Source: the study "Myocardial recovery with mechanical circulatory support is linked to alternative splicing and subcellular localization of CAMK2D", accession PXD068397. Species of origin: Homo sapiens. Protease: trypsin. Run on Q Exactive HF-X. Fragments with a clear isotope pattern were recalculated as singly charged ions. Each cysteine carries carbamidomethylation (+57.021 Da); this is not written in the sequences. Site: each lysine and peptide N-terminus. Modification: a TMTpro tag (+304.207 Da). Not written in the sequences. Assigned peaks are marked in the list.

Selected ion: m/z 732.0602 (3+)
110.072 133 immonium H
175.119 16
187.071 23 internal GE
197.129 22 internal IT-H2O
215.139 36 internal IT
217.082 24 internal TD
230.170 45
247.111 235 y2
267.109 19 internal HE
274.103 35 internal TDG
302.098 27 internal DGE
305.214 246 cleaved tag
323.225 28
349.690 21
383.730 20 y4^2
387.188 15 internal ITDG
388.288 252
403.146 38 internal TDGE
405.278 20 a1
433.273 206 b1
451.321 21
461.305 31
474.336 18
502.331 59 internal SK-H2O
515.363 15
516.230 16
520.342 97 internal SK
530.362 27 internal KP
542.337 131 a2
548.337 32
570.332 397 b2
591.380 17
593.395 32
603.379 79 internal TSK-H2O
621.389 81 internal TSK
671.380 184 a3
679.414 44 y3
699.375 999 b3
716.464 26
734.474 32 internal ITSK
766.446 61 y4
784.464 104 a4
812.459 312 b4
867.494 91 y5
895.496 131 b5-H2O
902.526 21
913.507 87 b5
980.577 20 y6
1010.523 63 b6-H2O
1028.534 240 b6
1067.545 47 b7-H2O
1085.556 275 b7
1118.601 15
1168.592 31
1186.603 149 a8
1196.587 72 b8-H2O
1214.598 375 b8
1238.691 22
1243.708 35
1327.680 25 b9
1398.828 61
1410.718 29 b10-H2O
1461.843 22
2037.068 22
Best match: QHEITDGEITSKPM
Match probability: 0.99
Mods: only the fixed ones
Elemental formula: C82[13C]14H158N20[15N]4O31S
Calculated mass: 2193.1597 Da
Precursor error: -0.4 ppm
Bonds covered: 12 of 13
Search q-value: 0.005
Source protein: Sarcalumenin (SRL, Q86TD4)
Position in protein: 82-95
Observed mass: 2193.159 Da
Stretches of unproven order: P13-M14